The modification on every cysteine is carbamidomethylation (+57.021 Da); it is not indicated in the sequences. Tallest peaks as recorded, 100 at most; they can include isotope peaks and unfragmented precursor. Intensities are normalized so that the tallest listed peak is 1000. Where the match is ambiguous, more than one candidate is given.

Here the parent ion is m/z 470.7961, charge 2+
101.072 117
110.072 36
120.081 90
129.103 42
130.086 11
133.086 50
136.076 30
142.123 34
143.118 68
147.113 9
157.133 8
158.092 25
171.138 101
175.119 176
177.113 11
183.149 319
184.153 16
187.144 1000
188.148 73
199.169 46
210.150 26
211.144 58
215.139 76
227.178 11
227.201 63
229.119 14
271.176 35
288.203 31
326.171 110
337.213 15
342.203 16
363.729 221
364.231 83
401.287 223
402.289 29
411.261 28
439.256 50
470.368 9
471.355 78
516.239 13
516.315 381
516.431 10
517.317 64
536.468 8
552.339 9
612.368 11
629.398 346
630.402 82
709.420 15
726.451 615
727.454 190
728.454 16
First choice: TLPLDLLR (near certain, 99%)
PTMs: none
Molecular formula: C43H77N11O12
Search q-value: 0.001
Observed mass: 939.578 Da
Order not shown by the fragments: T1-L2
Marked peaks:
* 158.092 = y1-NH3
* 175.119 = y1
* 183.149 = internal LP-CO
* 184.153 = internal LP-CO M+1
* 187.144 = a2
* 188.148 = a2 M+1
* 211.144 = internal LP
* 215.139 = b2
* 229.119 = internal LD
* 271.176 = y2-NH3
* 288.203 = y2
* 326.171 = internal PLD
* 342.203 = internal LDL
* 363.729 = y6 2+
* 364.231 = y6 2+ M+1
* 401.287 = y3
* 402.289 = y3 M+1
* 439.256 = internal LPLD
* 516.315 = y4
* 517.317 = y4 M+1
* 552.339 = internal PLDLL
* 612.368 = y5-NH3
* 629.398 = y5
* 630.402 = y5 M+1
* 709.420 = y6-NH3
* 726.451 = y6
* 727.454 = y6 M+1
* 728.454 = y6 M+2

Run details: Sample from Canis lupus familiaris. Sample details: material: serum; extract: SCX elution 100 mM NH4HCO3. Enzymatic digestion was performed using trypsin. For these measurements the instrument was Q Exactive.